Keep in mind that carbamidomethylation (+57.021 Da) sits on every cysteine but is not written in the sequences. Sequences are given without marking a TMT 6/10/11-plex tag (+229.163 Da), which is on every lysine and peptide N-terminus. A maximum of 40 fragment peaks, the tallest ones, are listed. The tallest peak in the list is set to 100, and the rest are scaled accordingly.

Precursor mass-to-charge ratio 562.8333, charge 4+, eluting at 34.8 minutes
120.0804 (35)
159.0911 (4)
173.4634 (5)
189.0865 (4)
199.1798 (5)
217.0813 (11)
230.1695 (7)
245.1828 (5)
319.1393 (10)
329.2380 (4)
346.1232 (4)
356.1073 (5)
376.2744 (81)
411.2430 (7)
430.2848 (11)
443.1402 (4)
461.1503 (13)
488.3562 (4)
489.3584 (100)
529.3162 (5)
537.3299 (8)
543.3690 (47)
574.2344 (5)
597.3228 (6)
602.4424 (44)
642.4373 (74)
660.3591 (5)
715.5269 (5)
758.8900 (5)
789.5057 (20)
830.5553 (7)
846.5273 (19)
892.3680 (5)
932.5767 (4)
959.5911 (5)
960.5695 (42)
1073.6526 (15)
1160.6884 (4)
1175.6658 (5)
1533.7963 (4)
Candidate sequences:
- VTLVFGNISEEDILLK (prob. 0.99)
Mods: only the fixed ones; Molecular formula: C98[13C]8H176N20[15N]2O30; Calculated mass: 2247.3132 Da; Error: -4.0 ppm; Explained intensity: 89%; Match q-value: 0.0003; From protein: NADH-cytochrome b5 reductase (CTHT_0060350, G0SF05); Residues: 239-254; Measured neutral mass: 2247.304 Da; Order not shown by the fragments: none
Assigned peaks: 120.0804 [imm F] | 189.0865 [int. SE-CO] | 217.0813 [int. SE] | 230.1695 [intact tag] | 245.1828 [y2++] | 319.1393 [int. FGN] | 329.2380 [b1] | 346.1232 [int. SEE] | 376.2744 [y1] | 430.2848 [b2] | 461.1503 [int. SEED] | 489.3584 [y2] | 543.3690 [b3] | 602.4424 [y3] | 642.4373 [b4] | 715.5269 [y4] | 789.5057 [b5] | 830.5553 [y5] | 846.5273 [b6] | 932.5767 [a7] | 959.5911 [y6] | 960.5695 [b7] | 1073.6526 [b8] | 1160.6884 [b9] | 1175.6658 [y8] | 1533.7963 [b12]

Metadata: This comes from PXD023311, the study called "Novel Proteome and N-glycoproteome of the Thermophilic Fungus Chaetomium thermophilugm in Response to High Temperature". Organism of origin: Thermochaetoides thermophila. Sample details: strain: CGMCC 3.17990; material: mycelium; medium: CCM medium; time: 3 days growth; temperature: 30, 50 and 55 °C mixed in one TMT set; fraction: 8. Digestion enzyme: trypsin. Instrument: Q Exactive Plus, HCD.